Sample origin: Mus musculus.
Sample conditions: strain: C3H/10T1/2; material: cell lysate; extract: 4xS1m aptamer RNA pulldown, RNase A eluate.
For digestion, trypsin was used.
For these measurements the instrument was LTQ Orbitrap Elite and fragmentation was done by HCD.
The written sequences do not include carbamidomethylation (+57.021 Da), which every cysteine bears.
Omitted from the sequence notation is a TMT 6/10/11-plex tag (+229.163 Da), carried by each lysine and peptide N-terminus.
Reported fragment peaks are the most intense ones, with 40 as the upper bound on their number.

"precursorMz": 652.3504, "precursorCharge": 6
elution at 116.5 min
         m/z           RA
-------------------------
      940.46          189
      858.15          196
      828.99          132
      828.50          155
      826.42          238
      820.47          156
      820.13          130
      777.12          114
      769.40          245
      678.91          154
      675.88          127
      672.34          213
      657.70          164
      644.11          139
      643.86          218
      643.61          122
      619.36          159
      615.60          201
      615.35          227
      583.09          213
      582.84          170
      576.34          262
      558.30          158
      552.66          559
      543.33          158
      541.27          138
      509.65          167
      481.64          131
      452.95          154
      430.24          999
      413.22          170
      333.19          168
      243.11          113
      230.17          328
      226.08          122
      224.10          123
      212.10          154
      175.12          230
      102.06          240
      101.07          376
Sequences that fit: {"RGPARPRPAPAIGEAEDKENQQAANGPNQPSAR": "90%"}
Calculated mass: 3908.0519 Da | Error: +1.7 ppm | Backbone bonds with an ion: 14 of 32 | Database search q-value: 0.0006 | Protein match: Y-box-binding protein 3 (Ybx3, Q9JKB3) | Taxon: Mus musculus | Stretches of unproven order: R1-A11, I12-G13, K18-A24, S31-A32
Peak identities: y1 +R = 175.12; y3 +SA = 333.19; y4 +P = 430.24; y5 +Q = 558.30; y6 +N = 672.34; y7 +P = 769.40; y8 +G = 826.42; y9 +N = 940.46; b11(2+) = 678.91; b11(3+) = 452.95; b13(3+) +IG = 509.65; b14(3+) +E = 552.66; b15(3+) +A = 576.34; b16(3+) +E = 619.36; b17(3+) +D = 657.70; y4-NH3 = 413.22; y5-NH3 = 541.27; internal-PN = 212.10; internal-NQ = 243.11; Imm-Q = 101.07; Imm-E = 102.06; cleaved tag = 230.17